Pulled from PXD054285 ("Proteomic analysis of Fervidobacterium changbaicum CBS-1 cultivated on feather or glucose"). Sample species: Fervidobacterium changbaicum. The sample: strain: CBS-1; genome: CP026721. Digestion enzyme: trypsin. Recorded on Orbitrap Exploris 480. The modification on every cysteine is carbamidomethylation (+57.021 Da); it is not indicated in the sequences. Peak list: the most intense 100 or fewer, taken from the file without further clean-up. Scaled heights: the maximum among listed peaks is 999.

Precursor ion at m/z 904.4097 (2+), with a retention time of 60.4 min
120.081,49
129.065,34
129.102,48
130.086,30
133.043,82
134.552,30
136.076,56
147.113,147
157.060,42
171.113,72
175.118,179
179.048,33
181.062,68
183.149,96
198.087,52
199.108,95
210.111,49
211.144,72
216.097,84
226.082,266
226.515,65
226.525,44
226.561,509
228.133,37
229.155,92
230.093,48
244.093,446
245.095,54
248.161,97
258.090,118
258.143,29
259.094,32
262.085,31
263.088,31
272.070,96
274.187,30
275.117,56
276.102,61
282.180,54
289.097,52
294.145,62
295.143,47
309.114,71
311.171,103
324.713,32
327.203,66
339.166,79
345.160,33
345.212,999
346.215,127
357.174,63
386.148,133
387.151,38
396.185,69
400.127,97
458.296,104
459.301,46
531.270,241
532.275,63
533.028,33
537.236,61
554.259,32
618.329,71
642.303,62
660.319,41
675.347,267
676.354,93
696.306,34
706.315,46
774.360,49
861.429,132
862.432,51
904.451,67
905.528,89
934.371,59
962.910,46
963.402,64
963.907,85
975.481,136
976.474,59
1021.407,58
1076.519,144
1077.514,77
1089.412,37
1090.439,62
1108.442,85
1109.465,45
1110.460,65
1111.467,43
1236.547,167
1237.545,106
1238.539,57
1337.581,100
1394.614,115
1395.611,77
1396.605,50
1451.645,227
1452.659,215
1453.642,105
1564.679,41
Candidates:
1) ENLGGTCTNWGCIPTK | 99%
Modifications: only the fixed ones
Formula: C75H118N22O26S2
Calculated mass: 1806.8029 Da
Intensity explained: 57%
Bonds covered: 14 of 15
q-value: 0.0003
Species: Fervidobacterium changbaicum
Precursor neutral mass: 1806.805 Da
Stretches of unproven order: E1-N2
Interpreted peaks: y1+ +K (147.113), y2+ +T (248.161), y3+ +P (345.212), y4+ +I (458.296), y5+ +C (618.329), y6+ +G (675.347), y7+ +W (861.429), y8+ +N (975.481), y9+ +T (1076.519), y10+ +C (1236.547), y11+ +T (1337.581), y12+ +G (1394.614), y13+ +G (1451.645), b2+ +EN (244.093), b3+ +L (357.174), y1-H2O+ (129.102), y1-NH3+ (130.086), y3-H2O+ (327.203), y14-NH3++ (774.360), b2-H2O+ (226.082), b3-H2O+ (339.166), b4-H2O+ (396.185), b6-H2O+ (554.259), a2+ (216.097), internal LG (171.113), internal IP-CO (183.149), internal PT (199.108), internal IP (211.144), internal NL (228.133), internal TC (262.085), imm(C(cam)) (133.043), b2+ isotope (245.095), y3+ isotope (346.215), y4+ isotope (459.301), y6+ isotope (676.354), y7+ isotope (862.432), y9+ isotope (1077.514), y10+ isotope (1237.545), y10+ 2nd isotope (1238.539), y12+ isotope (1395.611), y12+ 2nd isotope (1396.605), y13+ isotope (1452.659)